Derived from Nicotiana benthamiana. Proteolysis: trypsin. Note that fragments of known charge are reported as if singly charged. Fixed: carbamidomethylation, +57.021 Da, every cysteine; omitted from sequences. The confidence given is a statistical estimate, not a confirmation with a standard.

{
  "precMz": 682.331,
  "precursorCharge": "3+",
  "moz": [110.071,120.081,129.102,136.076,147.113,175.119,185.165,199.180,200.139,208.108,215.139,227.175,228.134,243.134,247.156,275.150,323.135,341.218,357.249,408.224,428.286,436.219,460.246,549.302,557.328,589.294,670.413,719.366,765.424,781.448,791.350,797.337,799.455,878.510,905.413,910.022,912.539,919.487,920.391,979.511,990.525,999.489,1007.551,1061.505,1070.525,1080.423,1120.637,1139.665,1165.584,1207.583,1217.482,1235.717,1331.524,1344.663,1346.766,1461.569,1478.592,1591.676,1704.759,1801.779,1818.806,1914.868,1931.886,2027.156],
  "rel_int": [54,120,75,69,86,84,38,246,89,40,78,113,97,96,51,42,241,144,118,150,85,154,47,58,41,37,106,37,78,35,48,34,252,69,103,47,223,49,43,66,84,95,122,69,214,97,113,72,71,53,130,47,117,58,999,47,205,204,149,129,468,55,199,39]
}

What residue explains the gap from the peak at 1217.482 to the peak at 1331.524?
The difference is 114.042, which corresponds to asparagine (N), residue mass 114.043.

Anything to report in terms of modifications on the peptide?
No reportable modification.

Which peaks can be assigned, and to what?
m/z 175.119: y1
m/z 460.246: y4
m/z 589.294: y5
m/z 791.350: y7
m/z 920.391: y8
m/z 1080.423: y9
m/z 1217.482: y10
m/z 1331.524: y11
m/z 1478.592: y12
m/z 1591.676: y13
m/z 1704.759: y14
m/z 1818.806: y15
m/z 1931.886: y16
m/z 227.175: b2
m/z 341.218: b3
m/z 1461.569: y12-NH3
m/z 1801.779: y15-NH3
m/z 1914.868: y16-NH3
m/z 199.180: a2
m/z 110.071: imm. H
m/z 120.081: imm. F

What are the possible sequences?
ILNLLFNHCESDEEGVR
Match probability: 99%

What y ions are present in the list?
y1, y4, y5, y7, y8, y9, y10, y11, y12, y13, y14, y15 and y16.

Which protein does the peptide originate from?
Cullin-associated NEDD8-dissociated protein 1 (LOC104214531, A0A1U7VL03, Nicotiana sylvestris), residues 931 to 947; it is shared, with other genes numbering 2.

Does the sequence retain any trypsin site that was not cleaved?
No missed sites.